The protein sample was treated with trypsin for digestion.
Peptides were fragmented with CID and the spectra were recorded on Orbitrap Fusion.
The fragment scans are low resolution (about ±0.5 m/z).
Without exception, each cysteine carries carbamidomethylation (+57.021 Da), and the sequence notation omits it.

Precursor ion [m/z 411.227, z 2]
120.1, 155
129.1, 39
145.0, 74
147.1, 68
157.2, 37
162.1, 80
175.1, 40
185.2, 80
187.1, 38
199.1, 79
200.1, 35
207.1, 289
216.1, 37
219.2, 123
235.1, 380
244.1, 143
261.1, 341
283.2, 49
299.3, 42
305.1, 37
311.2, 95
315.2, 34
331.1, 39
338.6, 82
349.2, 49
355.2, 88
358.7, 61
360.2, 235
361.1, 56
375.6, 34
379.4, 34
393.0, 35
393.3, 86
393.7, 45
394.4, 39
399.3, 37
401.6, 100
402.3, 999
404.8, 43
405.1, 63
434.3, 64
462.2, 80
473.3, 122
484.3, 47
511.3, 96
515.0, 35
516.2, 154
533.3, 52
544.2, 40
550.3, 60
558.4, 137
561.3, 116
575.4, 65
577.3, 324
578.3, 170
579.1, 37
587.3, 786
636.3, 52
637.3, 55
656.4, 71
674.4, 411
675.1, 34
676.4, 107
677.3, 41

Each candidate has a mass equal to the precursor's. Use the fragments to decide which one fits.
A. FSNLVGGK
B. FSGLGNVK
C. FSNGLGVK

The peptide is FSNLVGGK (A).

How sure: 0.99
Peak labels:
mz,ion
147.1,y1
261.1,y3
360.2,y4
473.3,y5
587.3,y6
674.4,y7
235.1,b2
349.2,b3
462.2,b4
561.3,b5
129.1,y1-H2O
187.1,y2-NH3
244.1,y3-NH3
656.4,y7-H2O
331.1,b3-H2O
544.2,b5-NH3
207.1,a2
533.3,a5
402.3,prec-H2O++
361.1,y4 13C